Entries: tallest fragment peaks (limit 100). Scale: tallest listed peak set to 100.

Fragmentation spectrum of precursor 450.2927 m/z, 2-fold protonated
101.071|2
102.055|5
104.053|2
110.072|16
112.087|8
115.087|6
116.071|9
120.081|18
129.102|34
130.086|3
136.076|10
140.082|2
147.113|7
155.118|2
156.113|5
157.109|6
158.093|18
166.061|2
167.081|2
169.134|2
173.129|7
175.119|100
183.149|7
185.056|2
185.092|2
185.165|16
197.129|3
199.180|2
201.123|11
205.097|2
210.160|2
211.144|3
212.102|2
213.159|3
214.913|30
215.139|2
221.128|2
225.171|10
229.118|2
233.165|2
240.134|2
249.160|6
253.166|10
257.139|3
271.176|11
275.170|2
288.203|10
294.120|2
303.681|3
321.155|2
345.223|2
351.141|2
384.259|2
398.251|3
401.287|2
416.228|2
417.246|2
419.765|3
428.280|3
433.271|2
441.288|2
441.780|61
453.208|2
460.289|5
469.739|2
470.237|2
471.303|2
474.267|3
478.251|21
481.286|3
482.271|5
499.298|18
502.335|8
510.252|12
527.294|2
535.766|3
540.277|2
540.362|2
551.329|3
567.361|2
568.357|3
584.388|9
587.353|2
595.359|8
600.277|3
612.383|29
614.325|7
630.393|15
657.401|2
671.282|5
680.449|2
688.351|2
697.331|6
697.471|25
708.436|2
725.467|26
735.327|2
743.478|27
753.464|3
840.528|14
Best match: RLQTLLR, very strong
Calculated mass: 898.5712 Da
Precursor error: -0.4 ppm
Explained intensity: 53%
Cleavages seen: 6 of 6
Measured neutral mass: 898.571 Da
Order not shown by the fragments: none
Identified fragments:
175.119  y1 +R
288.203  y2 +L
401.287  y3 +L
502.335  y4 +T
630.393  y5 +Q
743.478  y6 +L
398.251  b3 +RLQ
499.298  b4 +T
612.383  b5 +L
725.467  b6 +L
157.109  y1-H2O
158.093  y1-NH3
271.176  y2-NH3
384.259  y3-NH3
253.166  b2-NH3
481.286  b4-H2O
482.271  b4-NH3
595.359  b5-NH3
708.436  b6-NH3
471.303  a4
584.388  a5
697.471  a6
441.288  precursor-H2O++
441.780  precursor-NH3++
197.129  internal TL-H2O
215.139  internal TL
101.071  immonium Q
112.087  immonium R-NH3

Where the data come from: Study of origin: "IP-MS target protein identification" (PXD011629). Sample details: material: SDS-PAGE gel band of immunoprecipitate; treatment: immunoprecipitation with monoclonal antibody; extract: antibody pull-down, in-gel digest. Digestion was done with trypsin. The method of fragmentation was HCD.